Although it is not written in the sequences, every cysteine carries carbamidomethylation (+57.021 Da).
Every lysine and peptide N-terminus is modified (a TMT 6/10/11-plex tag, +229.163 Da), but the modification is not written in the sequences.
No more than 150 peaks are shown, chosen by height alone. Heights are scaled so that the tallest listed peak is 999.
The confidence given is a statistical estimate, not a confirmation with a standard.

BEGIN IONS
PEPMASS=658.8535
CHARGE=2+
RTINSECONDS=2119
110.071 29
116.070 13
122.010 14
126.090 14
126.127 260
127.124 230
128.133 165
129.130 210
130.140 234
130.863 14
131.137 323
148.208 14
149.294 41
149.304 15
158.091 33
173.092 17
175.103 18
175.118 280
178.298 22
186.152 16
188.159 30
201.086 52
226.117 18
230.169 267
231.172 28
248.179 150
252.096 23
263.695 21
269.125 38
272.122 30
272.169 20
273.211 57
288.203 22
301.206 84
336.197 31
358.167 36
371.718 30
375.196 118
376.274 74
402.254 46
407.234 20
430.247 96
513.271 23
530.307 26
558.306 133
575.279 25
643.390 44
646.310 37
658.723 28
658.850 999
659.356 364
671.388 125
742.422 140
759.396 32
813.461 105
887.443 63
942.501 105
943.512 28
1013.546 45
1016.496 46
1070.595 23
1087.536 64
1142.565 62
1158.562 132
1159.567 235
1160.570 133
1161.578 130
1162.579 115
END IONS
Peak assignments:
tag reporter	126.127
tag reporter	127.124
tag reporter	128.133
tag reporter	129.130
tag reporter	130.140
tag reporter	131.137
y1-NH3+	158.091
internal AE-CO	173.092
y1+	175.118
internal AE	201.086
tag ion	230.169
tag ion 13C	231.172
internal AAE	272.122
a1+	273.211
b1+	301.206
y3-NH3+	358.167
y3+	375.196
a2+	402.254
b2+	430.247
a3+	530.307
b3+	558.306
y5+	575.279
a4+	643.390
y6+	646.310
precursor++	658.850
precursor++ 13C	659.356
b4+	671.388
b5+	742.422
y7+	759.396
b6+	813.461
y8+	887.443
b7+	942.501
b7+ 13C	943.512
b8+	1013.546
y9+	1016.496
Assignment: AEQLAAEAER
How sure: 99%
Modified residues: only the fixed ones; Precursor error: -0.8 ppm; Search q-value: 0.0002; Neutral mass: 1315.692 Da

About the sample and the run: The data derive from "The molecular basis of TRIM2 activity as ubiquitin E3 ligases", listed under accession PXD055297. The study covers Homo sapiens and Mus musculus. The study identifies ubiquitination substrates of the E3 ligase TRIM2 with ubiquitin-specific proximity labelling and TMT proteomics in transfected HEK293-T cells, maps TMEM106B ubiquitination sites and interactors, and profiles the full proteome of wild type versus TRIM2/TRIM3 double knockout mouse stem cell-derived neurons. The sample: method: TMT isobaric labelling, high pH reversed-phase fractionation, nanoLC-MS/MS DDA; fraction: fraction 3. The protease used was trypsin. The fragmentation method was HCD.